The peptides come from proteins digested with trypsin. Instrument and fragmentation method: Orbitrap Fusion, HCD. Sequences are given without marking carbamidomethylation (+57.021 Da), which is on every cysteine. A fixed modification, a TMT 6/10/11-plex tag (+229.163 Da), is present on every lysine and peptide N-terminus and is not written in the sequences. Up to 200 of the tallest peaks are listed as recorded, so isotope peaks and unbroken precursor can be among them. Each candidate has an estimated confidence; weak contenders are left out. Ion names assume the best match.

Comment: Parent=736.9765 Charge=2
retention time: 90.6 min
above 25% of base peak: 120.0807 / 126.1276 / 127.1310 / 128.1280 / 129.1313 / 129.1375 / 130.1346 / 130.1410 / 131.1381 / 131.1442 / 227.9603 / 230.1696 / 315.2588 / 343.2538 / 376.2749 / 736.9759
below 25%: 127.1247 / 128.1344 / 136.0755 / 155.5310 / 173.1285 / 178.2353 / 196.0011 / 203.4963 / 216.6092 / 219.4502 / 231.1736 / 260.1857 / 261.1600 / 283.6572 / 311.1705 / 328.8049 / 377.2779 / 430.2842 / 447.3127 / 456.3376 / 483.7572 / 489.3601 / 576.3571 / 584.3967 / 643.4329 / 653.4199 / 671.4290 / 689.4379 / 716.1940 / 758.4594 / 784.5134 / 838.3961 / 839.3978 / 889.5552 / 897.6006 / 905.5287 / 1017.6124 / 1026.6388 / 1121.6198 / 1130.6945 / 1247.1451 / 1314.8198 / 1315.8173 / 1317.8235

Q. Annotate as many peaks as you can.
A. 126.1276 is tag reporter; 127.1247 is tag reporter; 127.1310 is tag reporter; 128.1280 is tag reporter; 128.1344 is tag reporter; 129.1313 is tag reporter; 129.1375 is tag reporter; 130.1346 is tag reporter; 130.1410 is tag reporter; 131.1381 is tag reporter; 131.1442 is tag reporter; 230.1696 is cleaved tag; 231.1736 is cleaved tag+i; 315.2588 is a1; 343.2538 is b1; 376.2749 is y1; 377.2779 is y1+i; 430.2842 is y2-NH3; 447.3127 is y2; 456.3376 is b2; 576.3571 is y3; 584.3967 is b3; 643.4329 is a4; 653.4199 is b4-H2O; 671.4290 is b4; 689.4379 is y4; 736.9759 is precursor^2; 784.5134 is b5; 889.5552 is y6; 897.6006 is b6; 1017.6124 is y7; 1026.6388 is b7; 1130.6945 is y8

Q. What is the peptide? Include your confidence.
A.
1. ILQSILEAK - almost certain

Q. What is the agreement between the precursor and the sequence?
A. The calculated m/z equals 736.9763; accordingly, the error equals +0.3 ppm.

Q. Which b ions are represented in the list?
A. b1, b2, b3, b4, b5, b6 and b7.